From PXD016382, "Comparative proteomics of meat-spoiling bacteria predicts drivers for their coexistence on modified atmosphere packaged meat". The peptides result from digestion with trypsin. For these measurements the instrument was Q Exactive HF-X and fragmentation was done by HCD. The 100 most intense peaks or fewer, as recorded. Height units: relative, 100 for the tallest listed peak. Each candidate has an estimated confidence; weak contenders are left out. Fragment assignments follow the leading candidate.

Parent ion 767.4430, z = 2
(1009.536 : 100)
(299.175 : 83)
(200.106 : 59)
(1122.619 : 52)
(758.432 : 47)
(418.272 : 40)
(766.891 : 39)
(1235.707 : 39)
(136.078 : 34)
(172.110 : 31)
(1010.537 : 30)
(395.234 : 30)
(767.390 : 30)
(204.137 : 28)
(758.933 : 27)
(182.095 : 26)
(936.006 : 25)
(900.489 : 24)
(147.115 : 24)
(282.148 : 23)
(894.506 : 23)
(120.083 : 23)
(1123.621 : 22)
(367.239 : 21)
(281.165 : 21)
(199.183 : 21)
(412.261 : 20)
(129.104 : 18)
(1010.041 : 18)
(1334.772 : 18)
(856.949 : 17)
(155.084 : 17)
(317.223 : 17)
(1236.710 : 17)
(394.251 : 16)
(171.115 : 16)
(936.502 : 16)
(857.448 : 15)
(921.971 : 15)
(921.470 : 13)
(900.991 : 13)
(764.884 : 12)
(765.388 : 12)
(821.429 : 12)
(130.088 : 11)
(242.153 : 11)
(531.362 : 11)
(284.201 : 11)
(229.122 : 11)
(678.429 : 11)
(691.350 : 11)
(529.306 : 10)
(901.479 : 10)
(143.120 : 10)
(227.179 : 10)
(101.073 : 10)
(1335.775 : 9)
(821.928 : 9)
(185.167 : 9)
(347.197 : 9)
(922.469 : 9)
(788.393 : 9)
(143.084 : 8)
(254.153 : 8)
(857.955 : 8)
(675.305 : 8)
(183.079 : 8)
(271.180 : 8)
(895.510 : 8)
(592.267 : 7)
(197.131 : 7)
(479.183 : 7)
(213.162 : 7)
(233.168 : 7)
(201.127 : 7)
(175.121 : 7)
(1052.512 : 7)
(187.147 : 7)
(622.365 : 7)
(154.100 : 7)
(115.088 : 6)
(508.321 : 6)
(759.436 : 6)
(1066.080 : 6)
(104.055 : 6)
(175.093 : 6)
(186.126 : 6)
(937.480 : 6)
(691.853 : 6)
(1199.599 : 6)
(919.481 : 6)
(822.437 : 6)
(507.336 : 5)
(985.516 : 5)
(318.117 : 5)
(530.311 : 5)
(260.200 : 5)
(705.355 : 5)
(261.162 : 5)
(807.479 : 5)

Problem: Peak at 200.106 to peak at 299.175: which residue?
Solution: With a residue mass of 99.068, valine (V) matches the gap of 99.069.

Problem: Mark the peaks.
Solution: 147.115 y1, 204.137 y2, 317.223 y3, 418.272 y4, 531.362 y5, 678.429 y6, 807.479 y7, 894.506 y8, 1009.536 y9, 1122.619 y10, 1235.707 y11, 1334.772 y12, 200.106 b2, 299.175 b3, 412.261 b4, 129.104 y1-H2O, 130.088 y1-NH3, 186.126 y2-H2O, 182.095 b2-H2O, 183.079 b2-NH3, 281.165 b3-H2O, 282.148 b3-NH3, 394.251 b4-H2O, 395.234 b4-NH3, 507.336 b5-H2O, 508.321 b5-NH3, 622.365 b6-H2O, 985.516 b9-H2O, 101.073 a1, 172.110 a2, 271.180 a3, 758.432 precursor-H2O^2, 143.120 int AV-CO, 171.115 int AV, 185.167 int VL-CO, 199.183 int LI-CO, 201.127 int ID-CO, 213.162 int VL, 227.179 int LI, 229.122 int ID, 233.168 int FI-CO, 261.162 int FI, 284.201 int AVL, 479.183 int DSEF, 120.083 imm F, 758.933 precursor-H2O^2 isotope, 759.436 precursor-H2O^2 2nd isotope, 895.510 y8 isotope, 1010.537 y9 isotope, 1123.621 y10 isotope, 1236.710 y11 isotope, 1335.775 y12 isotope

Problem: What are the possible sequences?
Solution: QAVLIDSEFITLGK [confident]

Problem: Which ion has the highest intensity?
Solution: The signal at m/z 1009.536 is annotated y9: the last 9 residues (DSEFITLGK), charge 1+.

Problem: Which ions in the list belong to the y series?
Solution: y1, y2, y3, y4, y5, y6, y7, y8, y9, y10, y11 and y12.

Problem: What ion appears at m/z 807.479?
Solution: Ion y7 is the peak at m/z 807.479: the last 7 residues (EFITLGK), charge 1+.

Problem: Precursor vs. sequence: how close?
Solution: The theoretical value, m/z 767.4298, yields a relative error of +17.2 ppm.